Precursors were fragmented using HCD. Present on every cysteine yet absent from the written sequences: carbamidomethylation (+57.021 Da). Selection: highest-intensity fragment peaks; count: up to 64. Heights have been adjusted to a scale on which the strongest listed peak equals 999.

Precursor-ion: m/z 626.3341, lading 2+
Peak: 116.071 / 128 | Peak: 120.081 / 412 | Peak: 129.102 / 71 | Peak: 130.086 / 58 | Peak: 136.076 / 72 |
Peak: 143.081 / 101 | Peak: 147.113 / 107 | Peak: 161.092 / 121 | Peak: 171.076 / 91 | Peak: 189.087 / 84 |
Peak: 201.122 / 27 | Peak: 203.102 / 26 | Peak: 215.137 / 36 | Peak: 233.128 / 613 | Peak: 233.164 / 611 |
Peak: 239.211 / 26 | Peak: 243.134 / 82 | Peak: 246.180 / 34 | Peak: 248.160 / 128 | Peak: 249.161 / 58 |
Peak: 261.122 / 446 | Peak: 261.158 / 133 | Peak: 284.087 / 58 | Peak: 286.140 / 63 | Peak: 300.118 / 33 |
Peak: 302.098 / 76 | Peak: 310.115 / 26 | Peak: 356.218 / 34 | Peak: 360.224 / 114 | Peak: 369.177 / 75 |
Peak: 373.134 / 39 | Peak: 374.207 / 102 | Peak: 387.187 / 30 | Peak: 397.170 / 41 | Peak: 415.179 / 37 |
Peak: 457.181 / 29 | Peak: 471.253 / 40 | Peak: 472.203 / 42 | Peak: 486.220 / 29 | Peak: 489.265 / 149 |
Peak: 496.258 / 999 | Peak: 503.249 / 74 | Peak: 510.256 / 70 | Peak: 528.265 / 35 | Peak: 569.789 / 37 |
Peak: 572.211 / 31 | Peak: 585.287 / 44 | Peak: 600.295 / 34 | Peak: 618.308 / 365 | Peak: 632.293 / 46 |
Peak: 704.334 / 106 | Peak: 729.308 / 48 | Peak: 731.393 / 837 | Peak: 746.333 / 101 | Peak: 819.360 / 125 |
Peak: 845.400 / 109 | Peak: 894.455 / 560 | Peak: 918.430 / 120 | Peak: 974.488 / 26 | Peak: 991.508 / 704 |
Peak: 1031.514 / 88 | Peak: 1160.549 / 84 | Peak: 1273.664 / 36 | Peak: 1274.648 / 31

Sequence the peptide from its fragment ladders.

The precursor has m/z 626.3341 and charge 2+, which gives a neutral mass of 1250.654 Da.

y-ion ladder, read starting at the C-terminus, from H2O plus a proton (19.018):
y1 147.113: +128.095 = K
y2 246.180: +99.067 = V
y3 360.224: +114.044 = N
y4 489.265: +129.041 = E
y5 618.308: +129.043 = E
y6 731.393: +113.085 = L/I
y7 894.455: +163.062 = Y
y8 991.508: +97.053 = P
How far from the last y ion to MH+? 260.15 = a mass that would fit F + L/I

What the steps support is [260.15 Da]PYLEENVK; they leave the rest open. I and L are not distinguished.

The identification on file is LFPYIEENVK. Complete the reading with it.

260.15 Da is LF, whose residues add up to 260.152.
Total: 1250.655 Da calculated, 1250.654 Da from the precursor.

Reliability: 0.99
What each peak is: 120.081 F immonium; 129.102 y1-H2O; 130.086 y1-NH3; 136.076 Y immonium; 147.113 y1; 215.137 internal IE-CO; 233.128 internal PY-CO; 233.164 a2; 243.134 internal IE; 246.180 y2; 261.122 internal PY; 261.158 b2; 360.224 y3; 373.134 internal EEN; 374.207 internal PYI; 471.253 y4-H2O; 472.203 internal EENV; 486.220 internal IEEN; 489.265 y4; 496.258 y8^2; 503.249 internal PYIE; 569.789 y9^2; 600.295 y5-H2O; 618.308 y5; 632.293 internal PYIEE; 731.393 y6; 746.333 internal PYIEEN; 894.455 y7; 974.488 y8-NH3; 991.508 y8